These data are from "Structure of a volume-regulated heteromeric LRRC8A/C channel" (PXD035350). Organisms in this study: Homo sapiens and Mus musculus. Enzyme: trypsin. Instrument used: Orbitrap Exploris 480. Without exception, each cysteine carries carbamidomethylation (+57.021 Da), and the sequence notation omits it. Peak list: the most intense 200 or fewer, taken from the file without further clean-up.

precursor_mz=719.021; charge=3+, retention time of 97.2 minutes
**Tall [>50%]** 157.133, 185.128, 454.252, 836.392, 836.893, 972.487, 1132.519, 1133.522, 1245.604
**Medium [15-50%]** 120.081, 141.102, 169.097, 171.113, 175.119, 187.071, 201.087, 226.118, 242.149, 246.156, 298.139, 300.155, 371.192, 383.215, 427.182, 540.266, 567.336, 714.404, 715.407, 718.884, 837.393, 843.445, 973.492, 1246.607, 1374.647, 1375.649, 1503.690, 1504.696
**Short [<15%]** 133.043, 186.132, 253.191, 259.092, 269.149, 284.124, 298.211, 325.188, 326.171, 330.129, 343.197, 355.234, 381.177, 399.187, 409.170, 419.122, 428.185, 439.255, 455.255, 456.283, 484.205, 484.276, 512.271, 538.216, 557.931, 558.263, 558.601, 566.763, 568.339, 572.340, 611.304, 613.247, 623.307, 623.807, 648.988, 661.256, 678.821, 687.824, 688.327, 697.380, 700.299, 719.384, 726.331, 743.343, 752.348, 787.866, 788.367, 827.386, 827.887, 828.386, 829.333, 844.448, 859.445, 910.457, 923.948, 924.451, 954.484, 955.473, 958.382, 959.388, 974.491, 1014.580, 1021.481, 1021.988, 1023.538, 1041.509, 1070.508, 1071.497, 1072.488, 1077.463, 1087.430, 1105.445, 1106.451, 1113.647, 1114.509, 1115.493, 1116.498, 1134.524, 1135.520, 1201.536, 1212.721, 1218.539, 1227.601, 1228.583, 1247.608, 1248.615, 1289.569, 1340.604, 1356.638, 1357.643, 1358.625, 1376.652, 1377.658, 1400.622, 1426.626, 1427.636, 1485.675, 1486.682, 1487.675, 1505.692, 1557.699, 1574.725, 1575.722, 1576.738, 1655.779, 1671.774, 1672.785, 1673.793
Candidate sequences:
* LALGEPAEELCEEFLAHAR (confidence 99%)
Theoretical neutral mass: 2154.0416 Da | Explained intensity: 87% | Backbone bonds with an ion: 18 of 18 | Specificity: one end was not made by the enzyme | Residues the ladder does not order: none
Labelled peaks: imm. F (120.081), imm. C(cam) (133.043), PA-CO internal (141.102), a2 (157.133), PA internal (169.097), LG internal (171.113), y1 (175.119), b2 (185.128), b2+i (186.132), GE internal (187.071), AE internal (201.087), ALG internal (242.149), y2 (246.156), EE internal (259.092), GEP internal (284.124), EPA internal (298.139), b3 (298.211), LGE internal (300.155), AEE internal (330.129), b4 (355.234), ALGE internal (371.192), y3 (383.215), CEE internal (419.122), EPAE internal (427.182), EPAE internal+i (428.185), y4 (454.252), y4+i (455.255), a5 (456.283), b5 (484.276), PAEEL internal (540.266), y9²⁺ (566.763), y5 (567.336), y5+i (568.339), y10²⁺ (623.307), y10²⁺+i (623.807), y11-H2O²⁺ (678.821), y11²⁺ (687.824), y11²⁺+i (688.327), y6-NH3 (697.380), PAEELC internal (700.299), y6 (714.404), y6+i (715.407), y12-H2O²⁺ (743.343), y12²⁺ (752.348), y13²⁺ (787.866), y13²⁺+i (788.367), y14-H2O²⁺ (827.386), y14-H2O²⁺+i (827.887), y14-H2O²⁺+2i (828.386), y14²⁺ (836.392), y14²⁺+i (836.893), y14²⁺+2i (837.393), y7 (843.445), y7+i (844.448), b9 (910.457), y8-H2O (954.484), y8 (972.487), y8+i (973.492), y8+2i (974.491), y18²⁺ (1021.481), y18²⁺+i (1021.988), b10 (1023.538), y9-H2O (1114.509), y9-NH3 (1115.493), y9-NH3+i (1116.498), y9 (1132.519), y9+i (1133.522), y9+2i (1134.524), y9+3i (1135.520), y10-H2O (1227.601), y10-NH3 (1228.583), y10 (1245.604), y10+i (1246.607), y10+2i (1247.608), y10+3i (1248.615), y11-H2O (1356.638), y11-H2O+i (1357.643), y11 (1374.647), y11+i (1375.649), y11+2i (1376.652), y11+3i (1377.658), y12-H2O (1485.675), y12-H2O+i (1486.682), y12-H2O+2i (1487.675), y12 (1503.690), y12+i (1504.696), y12+2i (1505.692), y13-NH3 (1557.699), y13 (1574.725), y13+i (1575.722), y13+2i (1576.738), y14 (1671.774), y14+i (1672.785), y14+2i (1673.793)